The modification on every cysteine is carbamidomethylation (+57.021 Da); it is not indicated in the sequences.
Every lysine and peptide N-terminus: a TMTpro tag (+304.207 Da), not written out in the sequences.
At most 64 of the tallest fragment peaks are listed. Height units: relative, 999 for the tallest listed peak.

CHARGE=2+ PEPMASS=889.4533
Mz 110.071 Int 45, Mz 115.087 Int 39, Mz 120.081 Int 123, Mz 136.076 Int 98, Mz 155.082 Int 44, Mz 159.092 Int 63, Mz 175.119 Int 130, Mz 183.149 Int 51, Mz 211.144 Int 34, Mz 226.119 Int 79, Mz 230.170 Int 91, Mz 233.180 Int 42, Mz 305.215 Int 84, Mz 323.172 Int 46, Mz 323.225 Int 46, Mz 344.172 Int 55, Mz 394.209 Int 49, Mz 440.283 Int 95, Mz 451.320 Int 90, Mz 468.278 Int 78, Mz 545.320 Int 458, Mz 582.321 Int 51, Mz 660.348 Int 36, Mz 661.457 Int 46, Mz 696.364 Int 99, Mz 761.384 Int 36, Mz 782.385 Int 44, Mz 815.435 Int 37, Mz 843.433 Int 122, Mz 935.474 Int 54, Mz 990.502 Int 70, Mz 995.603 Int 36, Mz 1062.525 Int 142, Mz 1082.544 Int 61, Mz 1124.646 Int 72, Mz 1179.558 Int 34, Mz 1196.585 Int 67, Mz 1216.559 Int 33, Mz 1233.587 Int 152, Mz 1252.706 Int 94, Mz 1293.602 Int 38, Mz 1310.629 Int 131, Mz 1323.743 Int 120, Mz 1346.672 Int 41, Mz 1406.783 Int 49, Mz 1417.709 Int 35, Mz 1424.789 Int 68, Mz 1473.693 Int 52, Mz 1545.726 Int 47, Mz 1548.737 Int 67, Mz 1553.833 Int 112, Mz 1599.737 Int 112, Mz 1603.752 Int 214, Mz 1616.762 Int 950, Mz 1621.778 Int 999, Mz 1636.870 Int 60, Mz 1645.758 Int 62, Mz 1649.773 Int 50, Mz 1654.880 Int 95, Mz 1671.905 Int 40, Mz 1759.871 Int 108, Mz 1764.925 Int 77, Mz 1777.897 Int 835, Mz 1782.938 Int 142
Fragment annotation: 175.119 -> y1+ +R, 545.320 -> y4+ +LAW, 660.348 -> y5+ +D, 935.474 -> y7+ +FQ, 1082.544 -> y8+ +F, 1196.585 -> y9+ +N, 1310.629 -> y10+ +N, 468.278 -> b1+ +Y, 582.321 -> b2+ +N, 696.364 -> b3+ +N, 843.433 -> b4+ +F, 990.502 -> b5+ +F, 1233.587 -> b7+ +QD, 1346.672 -> b8+ +L, 1417.709 -> b9+ +A, 344.172 -> y2-NH3+, 1179.558 -> y9-NH3+, 1293.602 -> y10-NH3+, 1216.559 -> b7-NH3+, 440.283 -> a1+, 815.435 -> a4+, 1777.897 -> precursor+, 120.081 -> immonium F, 136.076 -> immonium Y, 159.092 -> immonium W, 305.215 -> cleaved tag
Peptide call: YNNFFQDLAWR
Est. probability: 0.99
Alternative assignments: none
Elemental formula: C78[13C]7H117N19[15N]2O21
Precursor error: +0.7 ppm
Intensity explained: 40%
Bond coverage: 10 of 10
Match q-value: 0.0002
Precursor neutral mass: 1776.892 Da
Order not fixed by the main ion series: none

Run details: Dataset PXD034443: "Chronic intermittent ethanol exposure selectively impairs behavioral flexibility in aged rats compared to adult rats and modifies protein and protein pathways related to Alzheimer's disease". Sample organism: Rattus norvegicus. Conditions of this sample: material: hippocampus; time: young adult (8 weeks old at start); tmt mix: ethanol gavage and water gavage rats; fraction: 13. Enzyme used for proteolysis: trypsin. Which instrument? Q Exactive HF.